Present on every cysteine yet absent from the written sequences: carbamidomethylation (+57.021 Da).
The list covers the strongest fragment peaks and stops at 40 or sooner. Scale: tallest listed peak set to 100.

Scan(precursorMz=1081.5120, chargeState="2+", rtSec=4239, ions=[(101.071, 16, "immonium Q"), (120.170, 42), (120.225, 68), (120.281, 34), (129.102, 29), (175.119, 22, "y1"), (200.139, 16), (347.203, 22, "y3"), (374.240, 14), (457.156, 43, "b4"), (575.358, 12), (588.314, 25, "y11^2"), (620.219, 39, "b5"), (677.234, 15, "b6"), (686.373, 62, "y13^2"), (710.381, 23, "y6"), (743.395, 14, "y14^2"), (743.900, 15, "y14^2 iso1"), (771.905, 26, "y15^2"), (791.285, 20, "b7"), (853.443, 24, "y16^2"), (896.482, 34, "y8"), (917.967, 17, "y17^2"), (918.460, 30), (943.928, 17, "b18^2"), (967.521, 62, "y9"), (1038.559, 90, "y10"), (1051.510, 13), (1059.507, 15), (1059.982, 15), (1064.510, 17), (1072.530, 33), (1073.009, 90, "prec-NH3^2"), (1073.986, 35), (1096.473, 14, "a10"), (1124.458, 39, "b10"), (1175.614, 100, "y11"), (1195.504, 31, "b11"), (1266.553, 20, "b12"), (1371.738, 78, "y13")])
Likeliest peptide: [-17.0265]-QTDEYGNPVHAASVTYVATR
Conf.: 0.99
Close rivals: -
Modified residues: cyclisation to pyroglutamate on the N-terminus
Calculated monoisotopic mass: 2161.0076 Da
Error: +0.8 ppm
Intensity explained: 72%
Cleavages seen: 13 of 19
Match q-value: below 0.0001

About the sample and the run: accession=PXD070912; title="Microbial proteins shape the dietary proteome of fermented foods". Experimental condition: material: tempeh; extract: SDS lysate, S-Trap tryptic peptides. The digest was prepared with trypsin. The mass spectrometer used was Orbitrap Exploris 480, with HCD as the fragmentation method.